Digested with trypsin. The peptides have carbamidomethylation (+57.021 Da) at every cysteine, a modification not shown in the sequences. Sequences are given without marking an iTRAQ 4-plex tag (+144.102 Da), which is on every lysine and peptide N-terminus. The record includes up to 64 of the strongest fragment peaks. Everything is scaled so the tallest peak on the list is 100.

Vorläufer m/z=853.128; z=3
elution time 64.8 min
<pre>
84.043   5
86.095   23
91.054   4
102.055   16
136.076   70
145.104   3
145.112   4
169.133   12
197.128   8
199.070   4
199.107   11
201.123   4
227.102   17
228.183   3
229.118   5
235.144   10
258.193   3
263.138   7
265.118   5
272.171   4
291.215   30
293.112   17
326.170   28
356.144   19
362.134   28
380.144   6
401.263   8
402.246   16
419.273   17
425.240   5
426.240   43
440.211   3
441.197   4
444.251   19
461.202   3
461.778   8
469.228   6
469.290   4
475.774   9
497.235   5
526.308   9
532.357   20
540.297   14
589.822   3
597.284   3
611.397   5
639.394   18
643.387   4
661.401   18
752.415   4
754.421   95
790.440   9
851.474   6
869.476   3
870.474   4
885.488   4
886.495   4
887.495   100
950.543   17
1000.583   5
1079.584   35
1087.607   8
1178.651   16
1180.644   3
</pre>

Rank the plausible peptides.
- LGPGGLDPVEVYESLPEELQK 99%

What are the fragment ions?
[(84.04, "immonium E-H2O"), (86.10, "immonium L/I"), (102.06, "immonium E"), (136.08, "immonium Y"), (169.13, "int(PV-CO)"), (197.13, "int(PV)"), (199.11, "int(PE-CO)"), (201.12, "int(SL)"), (227.10, "int(PE)"), (229.12, "int(LD)"), (235.14, "int(VY-CO)"), (258.19, "b1"), (263.14, "int(VY)"), (265.12, "int(YE-CO)"), (291.22, "y1"), (293.11, "int(YE)"), (326.17, "int(LDP)"), (356.14, "int(PEE)"), (362.13, "int(YES-H2O)"), (380.14, "int(YES)"), (401.26, "y2-H2O"), (402.25, "y2-NH3"), (419.27, "y2"), (425.24, "int(LDPV)"), (440.21, "int(PGGLD)"), (441.20, "int(DPVE)"), (444.25, "y6^2+"), (469.23, "int(LPEE)"), (469.29, "b4"), (526.31, "b5"), (532.36, "y3"), (597.28, "int(PEELQ)"), (611.40, "a6"), (639.39, "b6"), (643.39, "y4-H2O"), (661.40, "y4"), (754.42, "b7"), (790.44, "y5"), (851.47, "b8"), (869.48, "y6-H2O"), (870.47, "y6-NH3"), (887.50, "y6"), (950.54, "b9"), (1000.58, "y7"), (1079.58, "b10"), (1087.61, "y8"), (1178.65, "b11")]